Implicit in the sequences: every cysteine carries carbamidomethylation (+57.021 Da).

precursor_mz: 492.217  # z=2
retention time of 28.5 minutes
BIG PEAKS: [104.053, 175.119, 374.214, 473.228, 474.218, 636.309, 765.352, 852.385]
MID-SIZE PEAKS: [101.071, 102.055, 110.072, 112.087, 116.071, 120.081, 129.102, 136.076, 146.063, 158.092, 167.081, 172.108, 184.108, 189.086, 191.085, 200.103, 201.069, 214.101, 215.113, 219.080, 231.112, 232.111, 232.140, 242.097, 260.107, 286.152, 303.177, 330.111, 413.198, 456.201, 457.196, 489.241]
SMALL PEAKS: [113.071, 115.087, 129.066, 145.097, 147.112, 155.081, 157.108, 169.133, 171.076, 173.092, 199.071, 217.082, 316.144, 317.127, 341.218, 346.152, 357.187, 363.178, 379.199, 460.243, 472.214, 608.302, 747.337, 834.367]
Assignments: 175.119 [y(1)+], 303.177 [y(2)+], 374.214 [y(3)+], 489.241 [y(4)+], 636.309 [y(5)+], 765.352 [y(6)+], 852.385 [y(7)+], 219.080 [b(2)+], 157.108 [y(1)-H2O+], 158.092 [y(1)-NH3+], 286.152 [y(2)-NH3+], 357.187 [y(3)-NH3+], 472.214 [y(4)-NH3+], 747.337 [y(6)-H2O+], 834.367 [y(7)-H2O+], 201.069 [b(2)-H2O+], 330.111 [b(3)-H2O+], 191.085 [a(2)+], 172.108 [int. AQ-CO], 189.086 [int. SE-CO], 199.071 [int. SE-H2O], 200.103 [int. AQ], 217.082 [int. SE], 101.071 [immonium Q], 102.055 [immonium E], 104.053 [immonium M], 112.087 [immonium R-NH3], 120.081 [immonium F]
Interpretation: MSEFDAQR
ID confidence: 99%
Modifications: none; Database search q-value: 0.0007; Residues whose order the peaks leave open: none

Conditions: Digestion protease: trypsin. Acquired on Q Exactive HF with HCD.